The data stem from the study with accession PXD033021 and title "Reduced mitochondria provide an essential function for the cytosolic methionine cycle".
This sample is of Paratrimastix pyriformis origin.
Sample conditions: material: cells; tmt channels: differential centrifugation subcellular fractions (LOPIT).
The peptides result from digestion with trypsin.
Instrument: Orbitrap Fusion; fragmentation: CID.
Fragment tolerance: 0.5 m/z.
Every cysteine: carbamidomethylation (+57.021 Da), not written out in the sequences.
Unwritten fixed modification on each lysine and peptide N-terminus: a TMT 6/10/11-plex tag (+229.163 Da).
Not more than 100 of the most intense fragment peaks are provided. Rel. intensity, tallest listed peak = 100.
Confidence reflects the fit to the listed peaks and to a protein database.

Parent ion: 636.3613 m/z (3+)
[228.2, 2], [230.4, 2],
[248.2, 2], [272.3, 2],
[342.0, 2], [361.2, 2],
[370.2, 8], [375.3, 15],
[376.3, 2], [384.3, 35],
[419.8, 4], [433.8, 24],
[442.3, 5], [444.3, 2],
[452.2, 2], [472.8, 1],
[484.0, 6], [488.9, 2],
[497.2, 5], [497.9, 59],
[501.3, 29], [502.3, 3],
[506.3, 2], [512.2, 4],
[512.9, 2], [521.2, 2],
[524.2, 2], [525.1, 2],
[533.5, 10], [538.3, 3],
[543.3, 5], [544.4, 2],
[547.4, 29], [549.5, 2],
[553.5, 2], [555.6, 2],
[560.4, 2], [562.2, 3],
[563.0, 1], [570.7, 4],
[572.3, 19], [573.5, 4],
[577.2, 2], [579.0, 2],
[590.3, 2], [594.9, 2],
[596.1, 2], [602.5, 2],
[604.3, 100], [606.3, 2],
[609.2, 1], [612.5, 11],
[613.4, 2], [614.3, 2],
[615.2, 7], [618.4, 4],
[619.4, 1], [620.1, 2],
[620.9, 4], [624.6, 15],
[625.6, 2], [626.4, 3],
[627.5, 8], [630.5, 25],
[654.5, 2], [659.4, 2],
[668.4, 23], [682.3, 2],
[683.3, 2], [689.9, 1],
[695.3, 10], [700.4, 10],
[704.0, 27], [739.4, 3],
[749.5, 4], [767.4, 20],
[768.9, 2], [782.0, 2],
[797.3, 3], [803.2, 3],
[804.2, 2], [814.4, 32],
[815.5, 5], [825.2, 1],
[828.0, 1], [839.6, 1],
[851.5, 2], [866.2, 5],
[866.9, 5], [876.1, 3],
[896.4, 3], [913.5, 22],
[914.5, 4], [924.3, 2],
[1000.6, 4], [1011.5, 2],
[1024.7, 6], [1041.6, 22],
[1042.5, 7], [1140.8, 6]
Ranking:
1. LTVSHVQVNQAPTQR - high
Theoretical neutral mass: 1906.0587 Da; Precursor mass error: +1.7 ppm; Explained intensity: 65%; Bonds covered: 11 of 14; Protein match: 60S ribosomal protein L17 (PAPYR_9560, A0ABQ8UDM6); Position in protein: 118-132; Protein's organism: Paratrimastix pyriformis
Marked peaks: 501.3 [y4] | 572.3 [y5] | 700.4 [y6] | 814.4 [y7] | 913.5 [y8] | 1041.6 [y9] | 444.3 [b2] | 543.3 [b3] | 767.4 [b5] | 384.3 [b5++] | 433.8 [b6++] | 497.9 [b7++] | 547.4 [b8++] | 604.3 [b9++] | 668.4 [b10++] | 704.0 [b11++] | 803.2 [b13++] | 866.9 [b14++] | 749.5 [b5-H2O] | 739.4 [a5] | 502.3 [y4 isotope] | 544.4 [b3 isotope] | 573.5 [y5 isotope] | 815.5 [y7 isotope] | 914.5 [y8 isotope] | 1042.5 [y9 isotope]